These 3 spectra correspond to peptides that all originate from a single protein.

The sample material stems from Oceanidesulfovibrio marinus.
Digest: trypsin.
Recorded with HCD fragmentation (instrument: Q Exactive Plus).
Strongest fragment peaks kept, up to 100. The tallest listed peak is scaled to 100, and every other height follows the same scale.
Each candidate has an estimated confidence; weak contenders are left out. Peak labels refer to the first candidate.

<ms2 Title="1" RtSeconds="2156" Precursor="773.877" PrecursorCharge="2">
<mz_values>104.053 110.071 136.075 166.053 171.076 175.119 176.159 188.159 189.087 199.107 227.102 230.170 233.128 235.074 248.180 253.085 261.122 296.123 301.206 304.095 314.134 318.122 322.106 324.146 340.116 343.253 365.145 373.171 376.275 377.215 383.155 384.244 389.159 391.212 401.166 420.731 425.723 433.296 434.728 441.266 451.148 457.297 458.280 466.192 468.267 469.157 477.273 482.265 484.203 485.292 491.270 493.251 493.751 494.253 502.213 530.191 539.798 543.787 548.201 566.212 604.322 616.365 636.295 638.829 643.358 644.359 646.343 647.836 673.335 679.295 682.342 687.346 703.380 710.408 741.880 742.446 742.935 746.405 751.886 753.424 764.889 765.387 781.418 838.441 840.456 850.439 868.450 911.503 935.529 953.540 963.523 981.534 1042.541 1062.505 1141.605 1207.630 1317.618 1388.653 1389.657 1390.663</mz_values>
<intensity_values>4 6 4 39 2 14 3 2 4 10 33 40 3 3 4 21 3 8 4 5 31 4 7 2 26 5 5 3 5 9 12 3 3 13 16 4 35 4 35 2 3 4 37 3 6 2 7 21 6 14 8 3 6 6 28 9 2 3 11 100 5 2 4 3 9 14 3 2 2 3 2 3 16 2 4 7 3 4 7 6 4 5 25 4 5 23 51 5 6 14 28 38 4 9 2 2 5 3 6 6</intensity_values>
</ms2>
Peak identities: y5 566.212; b5 868.450; cleaved tag 230.170; y1 166.053; b6 981.534; b2 458.280; b5++ 434.728; b5-H2O++ 425.723; int(PE) 227.102; int(PES) 314.134; y5-CH4SO 502.213; b6-H2O 963.523; y3 340.116; b4 781.418; b5-H2O 850.439; b6-H2O++ 482.265; y2 253.085; int(PESS) 401.166; b3 644.359; a6 953.540; y5-H2O 548.201; int(PE-CO) 199.107; b6++ 491.270; int(PES-H2O) 296.123; y3-H2O 322.106; immonium H 110.071; a4 753.424; b8++ 604.322; a5 840.456; b1 343.253; y2-CH4SO 189.087; immonium M 104.053; y2-H2O 235.074; y4-H2O 451.148; y6 679.295; b9-H2O++ 638.829; b10-H2O++ 682.342; b8 1207.630; b7++ 539.798; a3 616.365; int(WH) 324.146; b9++ 647.836; y4 469.157
Sequence: (+229.16)-LDWHSIPESSM(+15.99)
Confidence: 0.99

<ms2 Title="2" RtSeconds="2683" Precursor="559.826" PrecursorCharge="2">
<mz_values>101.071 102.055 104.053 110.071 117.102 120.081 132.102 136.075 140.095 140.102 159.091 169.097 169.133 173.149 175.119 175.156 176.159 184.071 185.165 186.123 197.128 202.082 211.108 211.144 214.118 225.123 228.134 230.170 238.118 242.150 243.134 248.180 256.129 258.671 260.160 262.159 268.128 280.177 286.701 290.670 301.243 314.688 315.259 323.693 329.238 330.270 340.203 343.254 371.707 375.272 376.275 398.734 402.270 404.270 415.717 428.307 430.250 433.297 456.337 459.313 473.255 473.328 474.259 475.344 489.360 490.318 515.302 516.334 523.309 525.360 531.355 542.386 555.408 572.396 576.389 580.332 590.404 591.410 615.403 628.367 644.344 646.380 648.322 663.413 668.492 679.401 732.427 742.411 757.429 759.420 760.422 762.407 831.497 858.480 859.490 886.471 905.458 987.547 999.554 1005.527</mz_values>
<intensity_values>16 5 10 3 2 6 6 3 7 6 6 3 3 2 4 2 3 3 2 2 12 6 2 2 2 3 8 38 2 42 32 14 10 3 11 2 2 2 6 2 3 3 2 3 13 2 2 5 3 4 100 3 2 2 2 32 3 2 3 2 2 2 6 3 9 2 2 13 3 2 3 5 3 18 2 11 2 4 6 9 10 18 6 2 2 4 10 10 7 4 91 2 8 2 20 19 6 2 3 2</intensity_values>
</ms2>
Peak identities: b5 760.422; y2-H2O 242.150; cleaved tag 230.170; y2-NH3 243.134; b2 428.307; b6 859.490; b4 646.380; immonium Q 101.071; b1 329.238; y2 260.160; immonium M 104.053; a5 732.427; b5-H2O 742.411; b4-H2O 628.367; a6 831.497; y1 132.102; a3 531.355; a1 301.243; b7 987.547
Sequence: (+229.16)-VVMSNVQL
Confidence: 0.99

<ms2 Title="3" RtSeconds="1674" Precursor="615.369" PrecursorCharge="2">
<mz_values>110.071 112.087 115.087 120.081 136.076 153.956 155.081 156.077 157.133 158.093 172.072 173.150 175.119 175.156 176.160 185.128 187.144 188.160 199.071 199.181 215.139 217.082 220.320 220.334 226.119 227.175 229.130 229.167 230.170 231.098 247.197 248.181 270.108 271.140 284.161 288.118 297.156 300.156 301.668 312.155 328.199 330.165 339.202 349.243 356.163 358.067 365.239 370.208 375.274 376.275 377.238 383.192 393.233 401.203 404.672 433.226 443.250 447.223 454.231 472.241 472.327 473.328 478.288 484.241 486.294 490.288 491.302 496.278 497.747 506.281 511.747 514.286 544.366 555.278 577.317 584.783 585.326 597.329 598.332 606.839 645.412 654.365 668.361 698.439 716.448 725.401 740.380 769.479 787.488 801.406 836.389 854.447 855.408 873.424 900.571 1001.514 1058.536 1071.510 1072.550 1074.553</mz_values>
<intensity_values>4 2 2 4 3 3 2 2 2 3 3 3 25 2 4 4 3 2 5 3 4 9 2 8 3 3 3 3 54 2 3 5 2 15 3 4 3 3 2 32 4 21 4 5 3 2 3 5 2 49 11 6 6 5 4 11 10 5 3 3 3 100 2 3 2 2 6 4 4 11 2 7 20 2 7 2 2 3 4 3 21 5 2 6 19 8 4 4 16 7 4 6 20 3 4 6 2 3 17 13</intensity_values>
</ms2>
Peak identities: y2 473.328; cleaved tag 230.170; y1 376.275; b3-H2O 312.155; b3 330.165; y4 645.412; y3 544.366; y5 716.448; y6 787.488; b4 443.250; b2 217.082; b5 514.286; y5-H2O 698.439; b2-H2O 199.071; int(LA) 185.128; y7 900.571; int(TI) 215.139; b5-H2O 496.278; y6-H2O 769.479; int(IL) 227.175; int(IL-CO) 199.181; int(TI-CO) 187.144; int(LA-CO) 157.133; b6 585.326; a5 486.294; b7-H2O 668.361
Sequence: DTILAATAPK(+229.16)
Confidence: 0.99

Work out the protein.
Adenylosuccinate lyase (DQK91_02565, A0A6P1ZM09).

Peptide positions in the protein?
VVMSNVQL (298-305), LDWHSIPESSM (323-333), DTILAATAPK (391-400).

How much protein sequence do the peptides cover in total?
The sequence coverage is 29 of 460 residues, equal to 6%.